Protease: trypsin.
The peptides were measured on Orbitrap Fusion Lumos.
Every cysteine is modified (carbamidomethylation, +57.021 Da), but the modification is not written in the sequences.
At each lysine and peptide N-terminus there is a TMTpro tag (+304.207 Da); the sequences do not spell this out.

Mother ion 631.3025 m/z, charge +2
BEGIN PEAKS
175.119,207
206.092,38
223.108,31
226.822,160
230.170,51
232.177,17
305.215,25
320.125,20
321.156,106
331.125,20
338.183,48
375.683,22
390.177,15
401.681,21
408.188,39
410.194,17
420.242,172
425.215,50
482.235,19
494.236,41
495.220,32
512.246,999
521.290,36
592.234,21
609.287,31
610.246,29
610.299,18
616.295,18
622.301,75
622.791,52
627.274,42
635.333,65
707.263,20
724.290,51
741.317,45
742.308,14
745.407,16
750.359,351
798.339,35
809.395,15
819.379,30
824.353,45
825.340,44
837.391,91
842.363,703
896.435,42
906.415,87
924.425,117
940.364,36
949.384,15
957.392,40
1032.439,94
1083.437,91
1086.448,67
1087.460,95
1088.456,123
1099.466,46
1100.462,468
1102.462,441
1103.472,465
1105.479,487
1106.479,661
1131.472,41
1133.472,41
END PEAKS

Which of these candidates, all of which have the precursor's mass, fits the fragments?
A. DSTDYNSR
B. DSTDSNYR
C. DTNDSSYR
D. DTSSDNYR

DTNDSSYR, labeled C. Matching b and y ions: 3 for A, 5 for B, 13 for C and 7 for D.

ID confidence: 0.99
Peak assignments: y4 at 512.246 | y7 at 842.363 | b4 at 750.359 | y1 at 175.119 | b1 at 420.242 | b6 at 924.425 | y2-NH3 at 321.156 | b5 at 837.391 | b6-H2O at 906.415 | precursor-H2O 2+ at 622.301 | b3 at 635.333 | precursor-NH3 2+ at 622.791 | y6-NH3 at 724.290 | y3 at 425.215 | y2 at 338.183 | y6 at 741.317 | y7-H2O at 824.353 | y7-NH3 at 825.340 | y5 at 627.274 | y4-H2O at 494.236 | y3-NH3 at 408.188 | b2 at 521.290 | y4-NH3 at 495.220 | b5-H2O at 819.379 | y5-NH3 at 610.246 | cleaved tag at 305.215 | int TND at 331.125 | a5 at 809.395